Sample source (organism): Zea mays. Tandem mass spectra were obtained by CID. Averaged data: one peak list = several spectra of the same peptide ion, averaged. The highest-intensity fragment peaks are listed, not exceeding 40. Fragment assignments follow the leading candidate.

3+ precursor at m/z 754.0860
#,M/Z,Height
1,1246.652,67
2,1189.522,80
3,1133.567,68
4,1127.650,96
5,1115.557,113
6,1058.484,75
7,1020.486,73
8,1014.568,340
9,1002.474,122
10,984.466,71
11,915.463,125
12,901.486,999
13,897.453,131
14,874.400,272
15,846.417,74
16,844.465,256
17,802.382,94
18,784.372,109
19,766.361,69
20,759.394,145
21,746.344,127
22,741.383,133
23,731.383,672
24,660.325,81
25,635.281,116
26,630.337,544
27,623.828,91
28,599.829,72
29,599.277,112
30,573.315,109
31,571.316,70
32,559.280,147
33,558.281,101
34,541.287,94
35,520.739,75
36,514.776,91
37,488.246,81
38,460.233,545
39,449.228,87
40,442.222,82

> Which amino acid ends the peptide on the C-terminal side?
K = lysine.

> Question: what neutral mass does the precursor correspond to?
Taking the proton mass 1.00728 off the m/z and then multiplying by 3 gives 2259.236 Da.

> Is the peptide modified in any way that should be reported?
No.

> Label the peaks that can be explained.
y4	460.233
y5	573.315
y6	630.337
y7	731.383
y8	844.465
y9	901.486
y10	1014.568
y11	1127.650
b5	488.246
b6	559.280
b7	660.325
b8	759.394
b9	846.417
b11	1020.486
b12	1133.567
b13	1246.652
y4-H2O	442.222
b8-H2O	741.383
b11-H2O	1002.474
b12-H2O	1115.557
int. PTAATV	541.287

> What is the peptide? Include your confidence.
FAPTAATVSSSLLLGITGLPDTK
Estimated confidence: 99%